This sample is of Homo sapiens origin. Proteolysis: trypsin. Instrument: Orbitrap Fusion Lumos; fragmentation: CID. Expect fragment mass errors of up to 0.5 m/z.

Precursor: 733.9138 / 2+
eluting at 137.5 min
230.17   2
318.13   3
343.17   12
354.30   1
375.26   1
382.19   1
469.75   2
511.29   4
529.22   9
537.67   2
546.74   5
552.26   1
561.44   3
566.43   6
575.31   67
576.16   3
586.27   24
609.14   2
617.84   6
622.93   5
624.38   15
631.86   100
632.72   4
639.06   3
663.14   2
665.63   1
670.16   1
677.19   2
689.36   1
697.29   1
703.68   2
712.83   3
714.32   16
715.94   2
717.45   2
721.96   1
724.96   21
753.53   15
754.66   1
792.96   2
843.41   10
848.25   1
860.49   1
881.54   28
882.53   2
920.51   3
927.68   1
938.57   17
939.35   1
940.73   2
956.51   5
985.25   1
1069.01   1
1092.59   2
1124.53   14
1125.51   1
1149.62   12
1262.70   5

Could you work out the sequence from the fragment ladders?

Precursor at m/z 733.9138 and 2+, hence neutral mass 1465.813 Da.

The y ions, taken from the C-terminus, build up from water plus a proton (19.018):
y2 318.13: +299.11 = possibly L/I + W (order not shown)
y 529.22: +211.09 = possibly N + P (order not shown)
y 586.27: +57.05 = G
y 714.32: +128.05 = Q
y 843.41: +129.09 = E
y 956.51: +113.10 = L/I
y 1124.53: +168.02 = possibly A + P (order not shown)
Last y -> MH+ (whole peptide): 342.29 = L/I with the terminal +229.16

From the N-terminus, the b series, with one proton (1.007) as its origin:
b1 343.17: +342.16 = L/I with the terminal +229.16
b3 511.29: +168.12 = possibly A + P (order not shown)
b4 624.38: +113.09 = L/I
b5 753.53: +129.15 = E
b6 881.54: +128.01 = Q
b7 938.57: +57.03 = G
b9 1092.59: +154.02 = possibly G + P (order not shown)
b10 1149.62: +57.03 = G
b11 1262.70: +113.08 = L/I
From the final b ion to the whole peptide (MH+ minus water): 186.11 = W

So far the sequence reads [TMT6plex]-L{168.12}LEQG{154.02}GLW, with masses in place of the unread parts. I and L are not distinguished.

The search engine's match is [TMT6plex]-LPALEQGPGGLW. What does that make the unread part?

- PA: calculated 168.090, observed 168.12
- PG: calculated 154.074, observed 154.02
The whole peptide comes to 1465.813 Da, against 1465.813 measured.

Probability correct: 0.99
Peaks accounted for: y2 = 318.13 | b1 = 343.17 | b3 = 511.29 | y5 = 529.22 | y6 = 586.27 | b4 = 624.38 | y7 = 714.32 | parent-H2O(2+) = 724.96 | b5 = 753.53 | b5 isotope = 754.66 | y8 = 843.41 | b6 = 881.54 | b6 isotope = 882.53 | b7-H2O = 920.51 | b7 = 938.57 | y9 = 956.51 | b9 = 1092.59 | y11 = 1124.53 | y11 isotope = 1125.51 | b10 = 1149.62 | b11 = 1262.70